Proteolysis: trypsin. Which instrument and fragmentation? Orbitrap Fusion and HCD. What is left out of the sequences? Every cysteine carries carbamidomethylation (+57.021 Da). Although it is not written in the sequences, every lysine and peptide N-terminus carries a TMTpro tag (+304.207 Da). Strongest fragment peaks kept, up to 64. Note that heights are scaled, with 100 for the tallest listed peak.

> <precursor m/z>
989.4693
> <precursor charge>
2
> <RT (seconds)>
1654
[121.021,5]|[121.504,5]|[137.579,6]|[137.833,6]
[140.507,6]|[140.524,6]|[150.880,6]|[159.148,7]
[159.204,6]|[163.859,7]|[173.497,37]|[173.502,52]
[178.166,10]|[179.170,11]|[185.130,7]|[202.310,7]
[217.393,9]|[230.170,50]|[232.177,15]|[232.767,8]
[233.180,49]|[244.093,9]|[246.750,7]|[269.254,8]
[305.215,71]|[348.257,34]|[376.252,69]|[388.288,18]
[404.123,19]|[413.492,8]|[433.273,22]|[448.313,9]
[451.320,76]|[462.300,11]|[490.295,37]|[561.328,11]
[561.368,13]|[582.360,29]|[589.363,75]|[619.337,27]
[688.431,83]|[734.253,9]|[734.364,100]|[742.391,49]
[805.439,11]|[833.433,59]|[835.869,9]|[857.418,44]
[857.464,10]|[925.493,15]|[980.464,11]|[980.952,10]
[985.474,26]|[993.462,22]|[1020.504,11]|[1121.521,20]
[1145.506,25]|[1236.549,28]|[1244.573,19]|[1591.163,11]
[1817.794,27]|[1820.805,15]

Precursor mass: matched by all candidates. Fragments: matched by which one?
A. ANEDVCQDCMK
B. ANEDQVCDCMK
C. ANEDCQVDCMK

Selected: A, ANEDVCQDCMK. b and y ions with a match: 15 for A, 11 for B and 11 for C.

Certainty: 0.99
Annotation: {"int(NE)": 244.093, "intact tag": 305.215, "a1": 348.257, "b1": 376.252, "int(CQD)": 404.123, "y1": 451.320, "a2": 462.300, "b2": 490.295, "y2": 582.360, "b3": 619.337, "b4": 734.364, "y3": 742.391, "a5": 805.439, "b5": 833.433, "y4": 857.418, "p-H2O^2": 980.464, "p-NH3^2": 980.952, "y5": 985.474, "b6": 993.462, "b7": 1121.521, "y6": 1145.506, "b8": 1236.549, "y7": 1244.573}